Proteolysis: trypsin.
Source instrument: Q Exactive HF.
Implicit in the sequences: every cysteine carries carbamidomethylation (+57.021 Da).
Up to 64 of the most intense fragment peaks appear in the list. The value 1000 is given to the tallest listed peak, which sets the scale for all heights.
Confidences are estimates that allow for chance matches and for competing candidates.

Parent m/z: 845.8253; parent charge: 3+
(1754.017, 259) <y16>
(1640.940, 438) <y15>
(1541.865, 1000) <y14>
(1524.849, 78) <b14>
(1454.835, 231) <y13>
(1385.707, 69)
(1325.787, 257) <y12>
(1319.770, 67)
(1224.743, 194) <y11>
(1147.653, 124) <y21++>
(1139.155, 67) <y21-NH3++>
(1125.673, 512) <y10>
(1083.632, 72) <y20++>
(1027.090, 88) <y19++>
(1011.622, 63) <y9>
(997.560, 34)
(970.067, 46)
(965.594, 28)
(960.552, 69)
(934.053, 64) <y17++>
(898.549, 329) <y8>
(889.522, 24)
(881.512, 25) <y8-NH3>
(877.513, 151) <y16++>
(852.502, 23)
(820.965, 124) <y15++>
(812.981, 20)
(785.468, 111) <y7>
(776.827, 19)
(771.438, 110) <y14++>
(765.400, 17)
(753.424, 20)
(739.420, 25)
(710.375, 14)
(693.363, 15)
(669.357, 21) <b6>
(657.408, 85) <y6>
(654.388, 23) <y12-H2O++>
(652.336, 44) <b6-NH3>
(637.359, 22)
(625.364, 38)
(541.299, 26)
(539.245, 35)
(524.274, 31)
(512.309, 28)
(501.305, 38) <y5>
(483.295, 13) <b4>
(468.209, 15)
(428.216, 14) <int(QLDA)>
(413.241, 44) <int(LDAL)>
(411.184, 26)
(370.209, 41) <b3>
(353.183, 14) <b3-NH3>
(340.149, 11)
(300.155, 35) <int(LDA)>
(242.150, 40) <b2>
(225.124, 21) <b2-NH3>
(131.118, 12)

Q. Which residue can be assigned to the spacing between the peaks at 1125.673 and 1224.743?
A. Difference 99.070, in line with valine (V) (residue mass 99.068).

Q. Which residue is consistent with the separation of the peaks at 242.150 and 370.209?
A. It works out to 128.059, which fits glutamine (Q) (residue mass 128.059).

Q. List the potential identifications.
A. LQQLDALLVSETVNIIQRPLSGK
Conf.: 0.99

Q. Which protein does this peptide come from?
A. Leucine-rich repeat-containing protein 49 (BN1205_109050, A0A0F7V332, Toxoplasma gondii), residues 349 to 371; the same sequence is also encoded elsewhere (other genes: 1).

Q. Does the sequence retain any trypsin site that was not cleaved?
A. There are none.

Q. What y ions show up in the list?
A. y5, y6, y7, y8, y9, y10, y11, y12, y13, y14, y15, y16, y17, y19, y20 and y21.